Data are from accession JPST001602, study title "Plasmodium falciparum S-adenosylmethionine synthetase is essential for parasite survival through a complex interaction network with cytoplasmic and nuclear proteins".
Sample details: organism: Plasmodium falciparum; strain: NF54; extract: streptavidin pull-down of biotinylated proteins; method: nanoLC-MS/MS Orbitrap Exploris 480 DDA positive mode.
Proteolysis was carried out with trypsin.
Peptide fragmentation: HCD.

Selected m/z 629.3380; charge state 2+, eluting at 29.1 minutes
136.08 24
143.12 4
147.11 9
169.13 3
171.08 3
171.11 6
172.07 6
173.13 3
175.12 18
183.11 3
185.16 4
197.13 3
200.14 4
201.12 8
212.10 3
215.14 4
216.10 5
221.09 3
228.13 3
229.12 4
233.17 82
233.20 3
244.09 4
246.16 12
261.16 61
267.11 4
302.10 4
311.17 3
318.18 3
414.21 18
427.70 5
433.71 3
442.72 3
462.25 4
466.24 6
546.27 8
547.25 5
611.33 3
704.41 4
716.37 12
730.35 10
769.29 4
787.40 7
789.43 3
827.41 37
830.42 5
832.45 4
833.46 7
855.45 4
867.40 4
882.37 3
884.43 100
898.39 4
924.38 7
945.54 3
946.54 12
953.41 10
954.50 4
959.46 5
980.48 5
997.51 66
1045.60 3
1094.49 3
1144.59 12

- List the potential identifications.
  IFIGPTYYQR 99%

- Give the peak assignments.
  136.08 immonium Y, 143.12 internal-IG-CO, 171.11 internal-IG, 175.12 y1, 233.17 a2, 261.16 b2, 318.18 internal-FIG, 414.21 y6^2, 433.71 y7-H2O^2, 442.72 y7^2, 466.24 y3, 730.35 y5, 827.41 y6, 867.40 y7-NH3, 884.43 y7, 980.48 y8-NH3, 997.51 y8, 1144.59 y9

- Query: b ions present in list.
  b2.